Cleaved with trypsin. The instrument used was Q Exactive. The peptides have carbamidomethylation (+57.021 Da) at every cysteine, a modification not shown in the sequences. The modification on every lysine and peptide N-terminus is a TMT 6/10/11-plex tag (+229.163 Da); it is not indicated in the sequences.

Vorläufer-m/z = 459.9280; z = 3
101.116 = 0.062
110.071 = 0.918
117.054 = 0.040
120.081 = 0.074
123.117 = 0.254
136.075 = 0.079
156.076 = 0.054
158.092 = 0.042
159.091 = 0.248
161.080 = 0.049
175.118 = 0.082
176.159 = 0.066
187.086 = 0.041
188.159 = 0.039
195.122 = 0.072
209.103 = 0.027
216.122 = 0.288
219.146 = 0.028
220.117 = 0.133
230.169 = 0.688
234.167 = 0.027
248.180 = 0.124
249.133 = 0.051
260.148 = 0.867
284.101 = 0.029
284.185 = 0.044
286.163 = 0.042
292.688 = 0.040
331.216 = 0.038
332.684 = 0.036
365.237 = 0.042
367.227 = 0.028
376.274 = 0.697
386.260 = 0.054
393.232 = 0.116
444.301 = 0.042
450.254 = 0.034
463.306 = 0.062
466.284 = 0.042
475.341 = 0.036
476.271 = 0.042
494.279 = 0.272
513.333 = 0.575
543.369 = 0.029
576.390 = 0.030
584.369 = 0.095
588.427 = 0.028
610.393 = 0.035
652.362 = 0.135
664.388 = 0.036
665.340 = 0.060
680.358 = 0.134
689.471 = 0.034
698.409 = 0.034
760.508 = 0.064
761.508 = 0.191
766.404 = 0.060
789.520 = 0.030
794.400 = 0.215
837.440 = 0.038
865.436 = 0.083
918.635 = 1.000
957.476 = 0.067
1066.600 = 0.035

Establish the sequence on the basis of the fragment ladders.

The 3+ precursor at m/z 459.9280 corresponds to a neutral mass of 1376.762 Da.

y-ion ladder, read starting at the C-terminus, from H2O plus a proton (19.018):
y1 376.274: +357.256 = K(+229.16)
y2 513.333: +137.059 = H
y3 584.369: +71.036 = A
y4 698.409: +114.040 = N
From the last y ion to the intact peptide (MH+): 679.36 = an open gap

b series, read from the N-terminus, starting from a proton (1.007):
b1 393.232: +392.225 = Y with the terminal +229.16
b2 494.279: +101.047 = T
b3 680.358: +186.079 = W
b4 794.400: +114.042 = N
b5 865.436: +71.036 = A
How far from the last b ion to MH+ minus water? 494.32 = a gap consistent with H + K(+229.16)

Matched peptide: YTWNAHK. Calculated mass: 1376.761 Da.

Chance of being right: 99%
Interpreted peaks: 110.071: immonium H, 136.075: immonium Y, 159.091: immonium W, 209.103: int AH, 230.169: whole tag, 292.688: y3++, 365.237: a1+, 376.274: y1+, 393.232: b1+, 466.284: a2+, 476.271: b2-H2O+, 494.279: b2+, 513.333: y2+, 584.369: y3+, 652.362: a3+, 680.358: b3+, 698.409: y4+, 766.404: a4+, 794.400: b4+, 837.440: a5+, 865.436: b5+